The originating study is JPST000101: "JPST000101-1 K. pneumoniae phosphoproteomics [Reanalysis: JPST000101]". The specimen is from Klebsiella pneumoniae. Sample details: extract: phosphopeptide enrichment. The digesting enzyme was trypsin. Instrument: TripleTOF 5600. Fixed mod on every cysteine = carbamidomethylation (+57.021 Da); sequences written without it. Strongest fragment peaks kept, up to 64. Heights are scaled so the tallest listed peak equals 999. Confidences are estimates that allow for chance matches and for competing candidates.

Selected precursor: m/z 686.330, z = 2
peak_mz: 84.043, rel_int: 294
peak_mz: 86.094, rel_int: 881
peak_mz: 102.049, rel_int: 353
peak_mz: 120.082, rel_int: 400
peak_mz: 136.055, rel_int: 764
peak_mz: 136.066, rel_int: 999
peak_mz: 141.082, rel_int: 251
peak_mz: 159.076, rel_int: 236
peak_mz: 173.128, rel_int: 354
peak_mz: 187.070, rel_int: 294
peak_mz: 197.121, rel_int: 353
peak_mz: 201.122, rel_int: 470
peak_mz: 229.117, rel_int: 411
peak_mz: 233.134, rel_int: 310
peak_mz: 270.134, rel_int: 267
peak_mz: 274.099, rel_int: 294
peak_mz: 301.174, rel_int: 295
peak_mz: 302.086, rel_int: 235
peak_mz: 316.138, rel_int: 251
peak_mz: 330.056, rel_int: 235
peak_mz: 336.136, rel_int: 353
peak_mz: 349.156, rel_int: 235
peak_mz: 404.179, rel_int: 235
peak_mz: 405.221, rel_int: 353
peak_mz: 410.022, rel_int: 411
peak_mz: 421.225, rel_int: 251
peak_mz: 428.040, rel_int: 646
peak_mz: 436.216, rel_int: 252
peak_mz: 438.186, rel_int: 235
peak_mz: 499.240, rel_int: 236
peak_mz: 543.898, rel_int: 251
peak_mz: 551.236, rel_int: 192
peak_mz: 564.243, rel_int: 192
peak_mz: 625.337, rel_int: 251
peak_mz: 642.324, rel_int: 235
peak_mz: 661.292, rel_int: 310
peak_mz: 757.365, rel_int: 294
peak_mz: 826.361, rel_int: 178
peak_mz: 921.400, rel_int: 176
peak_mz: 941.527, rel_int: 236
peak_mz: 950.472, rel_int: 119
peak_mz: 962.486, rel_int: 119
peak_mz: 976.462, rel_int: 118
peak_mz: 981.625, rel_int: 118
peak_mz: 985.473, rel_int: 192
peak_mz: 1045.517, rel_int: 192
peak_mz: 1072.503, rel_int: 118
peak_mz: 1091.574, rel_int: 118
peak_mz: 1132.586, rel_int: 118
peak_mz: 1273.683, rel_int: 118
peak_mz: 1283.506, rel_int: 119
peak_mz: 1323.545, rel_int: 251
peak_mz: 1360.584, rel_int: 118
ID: GESIDIDGYQFK 0.90
Modified residues: none
Formula: C61H90N14O22
Share of listed intensity explained: 21%
Bonds covered: 5 of 11
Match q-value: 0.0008
Residues the ladder does not order: G1-E2, D5-I6, G8-K12
Fragment ions: imm L/I (86.094), imm F (120.082), y_3-NH3 (405.221), b_2 (187.070), b_3 (274.099), y_6 (757.365), a_2 (159.076), y_5 (642.324), y_8 (985.473)